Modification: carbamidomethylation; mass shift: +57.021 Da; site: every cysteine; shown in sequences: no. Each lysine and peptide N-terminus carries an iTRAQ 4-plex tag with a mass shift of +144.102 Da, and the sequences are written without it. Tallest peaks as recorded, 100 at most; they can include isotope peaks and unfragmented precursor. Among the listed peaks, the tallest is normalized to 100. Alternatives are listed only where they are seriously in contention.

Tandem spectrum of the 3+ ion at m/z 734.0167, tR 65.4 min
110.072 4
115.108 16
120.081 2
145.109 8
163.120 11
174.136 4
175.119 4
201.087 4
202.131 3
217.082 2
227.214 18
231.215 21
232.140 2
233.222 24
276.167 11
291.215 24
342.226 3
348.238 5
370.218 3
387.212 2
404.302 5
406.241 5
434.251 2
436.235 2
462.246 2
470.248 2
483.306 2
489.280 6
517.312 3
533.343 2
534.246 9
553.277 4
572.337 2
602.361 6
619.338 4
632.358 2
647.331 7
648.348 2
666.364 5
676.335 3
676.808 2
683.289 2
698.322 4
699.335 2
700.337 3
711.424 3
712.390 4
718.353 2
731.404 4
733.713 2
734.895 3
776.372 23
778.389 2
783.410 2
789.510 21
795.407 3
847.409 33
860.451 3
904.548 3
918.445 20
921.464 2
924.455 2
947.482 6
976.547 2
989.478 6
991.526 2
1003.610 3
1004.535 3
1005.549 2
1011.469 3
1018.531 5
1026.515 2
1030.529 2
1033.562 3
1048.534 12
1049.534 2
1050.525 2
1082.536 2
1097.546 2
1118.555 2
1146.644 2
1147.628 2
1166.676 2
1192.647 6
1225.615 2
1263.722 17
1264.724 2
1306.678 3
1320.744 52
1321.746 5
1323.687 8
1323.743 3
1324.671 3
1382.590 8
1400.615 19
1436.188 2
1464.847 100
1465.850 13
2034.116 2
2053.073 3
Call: QNM[Oxidation]IEAAAEASEELM[Oxidation]DK (0.99)
Molecular formula: C84[13C]6H150N22[15N]2O35S2
Calculated mass: 2199.0279 Da
Precursor mass error: +0.2 ppm
Explained intensity: 29%
Bond coverage: 14 of 16
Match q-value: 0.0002
Protein match: Elongation factor G (fusA, Q5F5S3)
Protein's organism: Neisseria gonorrhoeae
Precursor neutral mass: 2199.028 Da
Matched peaks: [(115.11, "reporter ion"), (145.11, "whole tag"), (291.22, "y1+"), (387.21, "b2+"), (406.24, "y2+"), (470.25, "b3-CH4SO+"), (489.28, "y3-CH4SO+"), (534.25, "b3+"), (553.28, "y3+"), (602.36, "y4-CH4SO+"), (619.34, "a4+"), (647.33, "b4+"), (648.35, "y4-H2O+"), (666.36, "y4+"), (731.40, "y5-CH4SO+"), (776.37, "b5+"), (778.39, "y5-NH3+"), (783.41, "b6-CH4SO+"), (795.41, "y5+"), (847.41, "b6+"), (860.45, "y6-CH4SO+"), (918.45, "b7+"), (924.46, "y6+"), (947.48, "y7-CH4SO+"), (989.48, "b8+"), (1011.47, "y7+")]

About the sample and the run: The sample was obtained from Neisseria gonorrhoeae. enzyme=trypsin. The instrument was Q Exactive.